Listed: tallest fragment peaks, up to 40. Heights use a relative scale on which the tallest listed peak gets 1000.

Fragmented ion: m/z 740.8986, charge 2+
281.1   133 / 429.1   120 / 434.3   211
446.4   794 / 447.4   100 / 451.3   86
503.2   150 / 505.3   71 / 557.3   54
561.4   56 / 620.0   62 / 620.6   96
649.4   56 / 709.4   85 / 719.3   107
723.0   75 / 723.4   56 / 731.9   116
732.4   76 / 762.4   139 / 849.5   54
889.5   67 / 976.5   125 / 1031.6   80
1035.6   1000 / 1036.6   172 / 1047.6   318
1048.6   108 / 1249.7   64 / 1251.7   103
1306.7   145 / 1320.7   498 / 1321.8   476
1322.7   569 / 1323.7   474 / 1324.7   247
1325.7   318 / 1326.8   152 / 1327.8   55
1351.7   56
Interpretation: (tmtpro)-EASGLSADSLAR (confident, 99%)
PTMs: a TMTpro tag on the N-terminus
Error: -1.8 ppm
Explained intensity: 47%
Bond coverage: 9 of 11
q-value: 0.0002
Protein: Epithelial splicing regulatory protein 2 (ESRP2, Q9H6T0)
Location: 88-99
Protein's organism: Homo sapiens
Measured neutral mass: 1479.783 Da
Order not shown by the fragments: S9-A11
Fragment ions: 434.3 = b1; 446.4 = y4; 447.4 = y4 isotope; 505.3 = b2; 561.4 = y5; 649.4 = b4; 719.3 = y7; 731.9 = precursor-H2O^2+; 762.4 = b5; 849.5 = b6; 889.5 = y9; 976.5 = y10; 1035.6 = b8; 1036.6 = b8 isotope; 1047.6 = y11; 1048.6 = y11 isotope; 1306.7 = b11

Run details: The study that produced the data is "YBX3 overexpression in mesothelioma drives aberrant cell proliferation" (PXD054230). Taxon: Homo sapiens. Sample details: material: cultured cells; extract: OOPS interface (RNA-bound proteins); mixed conditions: mesothelioma patient-derived cell lines 7T, 8T, 13T and healthy primary control cells. Proteins were cut into peptides with trypsin. Instrument: Orbitrap Fusion Lumos; fragmentation: CID. MS2 resolution: low (0.5 m/z tolerance).